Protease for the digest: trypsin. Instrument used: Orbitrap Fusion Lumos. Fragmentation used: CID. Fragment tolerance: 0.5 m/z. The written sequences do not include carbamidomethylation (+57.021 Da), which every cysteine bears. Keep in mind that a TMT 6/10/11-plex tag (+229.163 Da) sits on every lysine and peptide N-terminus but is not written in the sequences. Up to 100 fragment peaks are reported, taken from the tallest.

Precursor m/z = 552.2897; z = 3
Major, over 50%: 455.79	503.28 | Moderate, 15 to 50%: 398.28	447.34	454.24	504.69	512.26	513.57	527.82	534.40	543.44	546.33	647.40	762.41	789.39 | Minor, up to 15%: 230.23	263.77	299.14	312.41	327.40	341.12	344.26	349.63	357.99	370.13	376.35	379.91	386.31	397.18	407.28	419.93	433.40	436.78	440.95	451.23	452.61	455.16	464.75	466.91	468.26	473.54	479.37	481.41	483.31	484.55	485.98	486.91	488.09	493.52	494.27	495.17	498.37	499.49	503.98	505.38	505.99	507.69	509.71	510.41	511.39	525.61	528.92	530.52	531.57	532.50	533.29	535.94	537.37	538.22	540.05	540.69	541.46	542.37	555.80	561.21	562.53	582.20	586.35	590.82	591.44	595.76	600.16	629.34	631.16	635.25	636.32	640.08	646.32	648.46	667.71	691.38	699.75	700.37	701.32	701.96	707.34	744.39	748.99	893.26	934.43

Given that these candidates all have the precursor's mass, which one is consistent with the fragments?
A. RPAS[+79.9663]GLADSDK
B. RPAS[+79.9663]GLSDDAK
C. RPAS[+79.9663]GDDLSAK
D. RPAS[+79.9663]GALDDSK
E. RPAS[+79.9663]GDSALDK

C (RPAS[+79.9663]GDDLSAK).

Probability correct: 0.99
Ions assigned: {"312.41": "b4-H3PO4++", "376.35": "y1", "386.31": "b1", "398.28": "b6-H3PO4++", "447.34": "y2", "455.79": "b7-H3PO4++", "504.69": "b7++", "512.26": "b8-H3PO4++", "534.40": "y3", "546.33": "precursor-H2O+++", "555.80": "b9-H3PO4++", "591.44": "b10-H3PO4++", "647.40": "y4", "648.46": "y4 iso1", "762.41": "y5"}